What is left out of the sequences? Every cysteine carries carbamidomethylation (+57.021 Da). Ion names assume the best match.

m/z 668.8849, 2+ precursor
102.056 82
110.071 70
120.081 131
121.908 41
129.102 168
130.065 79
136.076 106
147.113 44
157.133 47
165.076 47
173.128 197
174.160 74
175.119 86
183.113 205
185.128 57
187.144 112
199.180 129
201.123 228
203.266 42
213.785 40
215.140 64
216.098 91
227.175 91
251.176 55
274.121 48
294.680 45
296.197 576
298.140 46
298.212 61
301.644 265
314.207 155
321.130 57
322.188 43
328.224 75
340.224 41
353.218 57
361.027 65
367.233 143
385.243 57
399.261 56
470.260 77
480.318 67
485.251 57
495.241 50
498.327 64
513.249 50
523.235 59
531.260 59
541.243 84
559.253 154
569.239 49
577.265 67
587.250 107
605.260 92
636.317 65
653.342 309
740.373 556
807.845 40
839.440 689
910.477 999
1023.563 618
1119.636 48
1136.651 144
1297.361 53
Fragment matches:
120.081  Imm-F
136.076  Imm-Y
157.133  int. LA-CO
173.128  a(2)
175.119  y(1)
183.113  b(2)-H2O
185.128  int. LA
187.144  int. TI-CO
199.180  int. IL-CO
201.123  b(2)
215.140  int. TI
227.175  int. IL
296.197  b(3)-H2O
298.212  int. ILA
314.207  b(3)
322.188  y(2)
328.224  int. TIL
399.261  int. TILA
480.318  b(5)-H2O
485.251  y(3)
498.327  b(5)
636.317  y(5)-NH3
653.342  y(5)
740.373  y(6)
839.440  y(7)
910.477  y(8)
1023.563  y(9)
1136.651  y(10)
Likeliest peptide: VTILAVSPAYFR - 0.99
Formula: C64H101N15O16
Theoretical neutral mass: 1335.7551 Da
Explained intensity: 69%
Observed mass: 1335.755 Da
Residues whose order the peaks leave open: V1-T2, P8-A9

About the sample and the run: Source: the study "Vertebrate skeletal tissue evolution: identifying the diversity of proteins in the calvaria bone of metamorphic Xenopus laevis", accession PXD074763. Organism of origin: Xenopus laevis. Experimental condition: material: calvaria bone (frontoparietal); time: stage NF60 (metamorphic tadpole). Digestion protease: trypsin. The mass spectrometer used was Q Exactive HF-X, with HCD as the fragmentation method.